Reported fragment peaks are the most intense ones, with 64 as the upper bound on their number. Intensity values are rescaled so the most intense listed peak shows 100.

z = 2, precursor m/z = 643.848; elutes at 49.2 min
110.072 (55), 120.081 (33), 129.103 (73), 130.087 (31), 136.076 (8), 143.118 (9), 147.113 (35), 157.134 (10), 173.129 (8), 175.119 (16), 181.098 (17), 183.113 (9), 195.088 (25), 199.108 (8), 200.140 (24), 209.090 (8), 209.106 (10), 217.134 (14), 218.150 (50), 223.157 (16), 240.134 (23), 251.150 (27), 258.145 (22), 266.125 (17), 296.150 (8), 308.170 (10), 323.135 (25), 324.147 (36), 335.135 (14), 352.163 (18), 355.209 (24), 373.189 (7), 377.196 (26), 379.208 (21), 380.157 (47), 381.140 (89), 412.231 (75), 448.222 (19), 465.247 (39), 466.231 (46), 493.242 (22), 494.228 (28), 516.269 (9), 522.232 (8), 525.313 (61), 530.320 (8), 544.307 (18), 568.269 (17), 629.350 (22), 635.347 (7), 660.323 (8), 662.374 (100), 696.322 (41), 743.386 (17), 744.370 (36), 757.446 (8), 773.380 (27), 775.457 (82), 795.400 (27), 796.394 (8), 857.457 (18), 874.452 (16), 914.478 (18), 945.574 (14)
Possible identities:
  EPN[+0.9840]GILHIGHAK - fairly high
Monoisotopic mass: 1285.6779 Da | Share of listed intensity explained: 56% | Protein's organism: Homo sapiens
What each peak is:
- 110.072: imm. H
- 129.103: y1-H2O
- 130.087: y1-NH3
- 147.113: y1
- 195.088: GH internal
- 199.108: a2
- 200.140: y2-H2O
- 209.090: b2-H2O
- 218.150: y2
- 223.157: LH-CO internal
- 251.150: LH internal
- 266.125: GHA internal
- 308.170: HIG internal
- 355.209: y3
- 379.208: IGHA internal
- 381.140: b4-H2O
- 412.231: y4
- 494.228: b5-H2O
- 525.313: y5
- 662.374: y6
- 744.370: b7-H2O
- 775.457: y7
- 857.457: b8-H2O
- 914.478: b9-H2O

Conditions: The sample was obtained from Homo sapiens. MS2 fragmentation method: HCD.